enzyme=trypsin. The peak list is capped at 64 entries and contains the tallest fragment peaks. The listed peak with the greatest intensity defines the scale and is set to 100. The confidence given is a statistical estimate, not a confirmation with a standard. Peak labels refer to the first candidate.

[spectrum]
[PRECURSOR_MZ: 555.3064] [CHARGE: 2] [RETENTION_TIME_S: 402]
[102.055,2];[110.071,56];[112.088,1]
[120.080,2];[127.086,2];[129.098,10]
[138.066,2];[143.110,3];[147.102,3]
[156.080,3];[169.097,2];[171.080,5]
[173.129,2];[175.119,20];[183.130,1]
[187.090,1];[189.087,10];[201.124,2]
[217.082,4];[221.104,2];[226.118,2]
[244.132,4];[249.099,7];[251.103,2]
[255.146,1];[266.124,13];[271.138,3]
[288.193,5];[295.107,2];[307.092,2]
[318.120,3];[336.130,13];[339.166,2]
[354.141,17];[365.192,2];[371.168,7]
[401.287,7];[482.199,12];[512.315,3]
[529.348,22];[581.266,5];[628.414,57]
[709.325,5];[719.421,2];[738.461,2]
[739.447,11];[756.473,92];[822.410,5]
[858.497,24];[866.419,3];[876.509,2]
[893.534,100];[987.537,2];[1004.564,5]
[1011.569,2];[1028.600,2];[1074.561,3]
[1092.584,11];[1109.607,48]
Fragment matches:
175.119,y_1
401.287,y_3
529.348,y_4
628.414,y_5
756.473,y_6
893.534,y_7
217.082,b_2
354.141,b_3
482.199,b_4
581.266,b_5
709.325,b_6
822.410,b_7
512.315,y_4-NH3
739.447,y_6-NH3
876.509,y_7-NH3
1004.564,y_8-H2O
336.130,b_3-H2O
189.087,a_2
1109.607,precursor
266.124,int(HQ)
365.192,int(HQV)
102.055,immonium E
110.071,immonium H
112.088,immonium R-NH3
Proposed peptide: SEHQVQLIR
Conf.: near certain
Modifications: none
Calculated monoisotopic mass: 1108.5989 Da
Neutral mass: 1108.598 Da